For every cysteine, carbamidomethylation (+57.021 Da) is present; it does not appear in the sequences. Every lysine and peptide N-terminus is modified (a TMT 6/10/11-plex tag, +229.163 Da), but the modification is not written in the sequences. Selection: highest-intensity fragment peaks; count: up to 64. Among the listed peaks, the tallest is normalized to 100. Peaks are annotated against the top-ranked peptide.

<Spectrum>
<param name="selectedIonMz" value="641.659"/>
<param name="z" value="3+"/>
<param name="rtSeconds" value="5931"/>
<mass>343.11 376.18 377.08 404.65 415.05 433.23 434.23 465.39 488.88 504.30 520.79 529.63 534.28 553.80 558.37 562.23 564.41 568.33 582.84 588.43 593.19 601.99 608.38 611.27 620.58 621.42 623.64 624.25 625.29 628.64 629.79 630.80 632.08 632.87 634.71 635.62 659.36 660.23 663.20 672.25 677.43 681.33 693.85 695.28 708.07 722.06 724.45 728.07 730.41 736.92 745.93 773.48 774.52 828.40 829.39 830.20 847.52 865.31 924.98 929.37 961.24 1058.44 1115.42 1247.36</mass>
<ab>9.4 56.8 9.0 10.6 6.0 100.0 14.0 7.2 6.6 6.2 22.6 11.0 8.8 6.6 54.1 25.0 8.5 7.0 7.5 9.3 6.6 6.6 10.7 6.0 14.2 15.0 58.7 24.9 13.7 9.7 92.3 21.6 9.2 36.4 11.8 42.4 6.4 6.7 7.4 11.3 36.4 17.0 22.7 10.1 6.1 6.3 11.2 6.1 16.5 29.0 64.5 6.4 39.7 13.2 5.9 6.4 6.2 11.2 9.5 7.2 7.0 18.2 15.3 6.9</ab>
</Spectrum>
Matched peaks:
- 376.18: y1
- 433.23: y2
- 562.23: y3
- 677.43: y4
- 404.65: y5++
- 865.31: y6
- 343.11: b1
- 568.33: b3
- 828.40: b5
- 929.37: b6
- 465.39: b6++
- 1058.44: b7
- 529.63: b7++
- 1115.42: b8
- 558.37: b8++
- 623.64: b9++
- 745.93: b11++
- 774.52: b12++
- 659.36: y4-H2O
- 660.23: y4-NH3
- 520.79: b7-H2O++
- 672.25: b10-H2O++
- 736.92: b11-H2O++
- 681.33: b4-H2O or b10++
- 635.62: parent-H2O+++
- 377.08: y1 isotope
- 434.23: y2 isotope
- 829.39: b5 isotope
Candidate: LPQMETEGMDEGK - very strong
Mods: only the fixed ones
Chemical formula: C75[13C]8H137N17[15N]2O28S2
Bonds covered: 10 of 12
Source protein: E3 ubiquitin-protein ligase UBR4 (UBR4, Q5T4S7)
Location: 2596-2608
Precursor neutral mass: 1921.955 Da
Residues whose order the peaks leave open: P2-Q3, M4-E5

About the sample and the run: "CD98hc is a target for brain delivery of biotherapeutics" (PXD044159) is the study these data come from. Sample origin: Homo sapiens. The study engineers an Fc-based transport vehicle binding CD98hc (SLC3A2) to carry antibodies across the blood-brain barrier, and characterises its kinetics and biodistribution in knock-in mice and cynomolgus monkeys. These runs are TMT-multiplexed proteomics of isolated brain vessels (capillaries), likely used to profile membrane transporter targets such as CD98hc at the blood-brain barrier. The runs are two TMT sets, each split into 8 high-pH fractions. Digestion was done with trypsin. For these measurements the instrument was Orbitrap Fusion and fragmentation was done by CID. Expect fragment mass errors of up to 0.5 m/z.